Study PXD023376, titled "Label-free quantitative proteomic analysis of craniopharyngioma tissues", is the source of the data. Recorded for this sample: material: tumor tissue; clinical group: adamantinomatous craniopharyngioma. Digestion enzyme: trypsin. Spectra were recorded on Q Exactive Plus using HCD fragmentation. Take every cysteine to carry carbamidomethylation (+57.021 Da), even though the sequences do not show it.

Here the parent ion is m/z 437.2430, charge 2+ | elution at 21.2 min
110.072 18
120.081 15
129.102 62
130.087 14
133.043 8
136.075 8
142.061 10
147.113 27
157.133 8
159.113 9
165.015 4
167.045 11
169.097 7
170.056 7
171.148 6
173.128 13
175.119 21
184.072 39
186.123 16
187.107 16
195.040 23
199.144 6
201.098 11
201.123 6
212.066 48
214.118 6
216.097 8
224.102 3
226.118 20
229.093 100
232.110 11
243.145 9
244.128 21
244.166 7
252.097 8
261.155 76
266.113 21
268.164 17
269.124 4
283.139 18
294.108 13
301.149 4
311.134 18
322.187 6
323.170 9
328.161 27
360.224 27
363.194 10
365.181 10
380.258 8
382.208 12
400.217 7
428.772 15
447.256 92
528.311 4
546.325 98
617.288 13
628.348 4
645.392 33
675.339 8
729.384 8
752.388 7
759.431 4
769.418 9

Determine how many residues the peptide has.
8 residues in total.

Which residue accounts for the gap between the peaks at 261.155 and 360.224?
The interval measures 99.069 and matches valine (V), residue mass 99.068.

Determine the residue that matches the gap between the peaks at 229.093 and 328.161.
A difference of 99.068 is observed; it matches valine (V), residue mass 99.068.

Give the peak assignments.
147.11 y1; 261.16 y2; 360.22 y3; 447.26 y4; 546.33 y5; 645.39 y6; 759.43 y7; 229.09 b2; 328.16 b3; 129.10 y1-H2O; 130.09 y1-NH3; 243.15 y2-H2O; 244.13 y2-NH3; 528.31 y5-H2O; 212.07 b2-NH3; 311.13 b3-NH3; 201.10 a2; 159.11 int(VS-CO); 169.10 int(VS-H2O); 171.15 int(VV-CO); 186.12 int(NV-CO); 187.11 int(VS); 199.14 int(VV); 214.12 int(NV); 283.14 int(SVN-H2O); 301.15 int(SVN); 400.22 int(NVVS)

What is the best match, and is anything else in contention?
NNVVSVNK
ID confidence: 0.99

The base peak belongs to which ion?
m/z 229.093, ion b2, the first 2 residues (NN), charge 1+.

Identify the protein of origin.
Transforming growth factor-beta-induced protein ig-h3 (TGFBI, Q15582), residues 603 to 610.

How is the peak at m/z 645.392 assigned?
m/z 645.392 is identified as y6, representing the last 6 residues (VVSVNK), charge 1+.